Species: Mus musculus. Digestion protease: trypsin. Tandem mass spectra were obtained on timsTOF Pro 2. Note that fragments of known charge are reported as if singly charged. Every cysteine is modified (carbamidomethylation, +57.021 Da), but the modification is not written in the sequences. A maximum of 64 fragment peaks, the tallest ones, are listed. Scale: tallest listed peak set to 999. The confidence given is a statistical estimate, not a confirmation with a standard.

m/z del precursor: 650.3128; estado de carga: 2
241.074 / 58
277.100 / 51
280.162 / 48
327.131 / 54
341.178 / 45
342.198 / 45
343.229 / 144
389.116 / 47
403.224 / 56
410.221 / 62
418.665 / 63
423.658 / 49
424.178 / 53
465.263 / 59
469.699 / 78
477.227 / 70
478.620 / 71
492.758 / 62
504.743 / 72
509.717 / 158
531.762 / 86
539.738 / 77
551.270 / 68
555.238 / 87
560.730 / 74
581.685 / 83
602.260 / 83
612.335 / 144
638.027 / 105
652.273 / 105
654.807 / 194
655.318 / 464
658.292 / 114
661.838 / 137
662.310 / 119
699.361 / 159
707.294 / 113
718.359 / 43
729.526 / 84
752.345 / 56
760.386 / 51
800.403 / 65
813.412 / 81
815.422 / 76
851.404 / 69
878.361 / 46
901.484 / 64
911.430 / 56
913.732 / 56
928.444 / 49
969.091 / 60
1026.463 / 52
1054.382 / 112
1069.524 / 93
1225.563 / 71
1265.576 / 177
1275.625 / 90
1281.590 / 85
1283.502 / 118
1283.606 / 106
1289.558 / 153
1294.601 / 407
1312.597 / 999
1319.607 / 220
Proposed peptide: ETAANNSGPDPVK [90%]
Chemical formula: C53H86N16O22 | Mass error: +0.6 ppm | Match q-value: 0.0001
Fragment assignments: 341.18 (y7-H2O^2); 343.23 (y3); 612.34 (y6); 699.36 (y7); 813.41 (y8); 1069.52 (y11)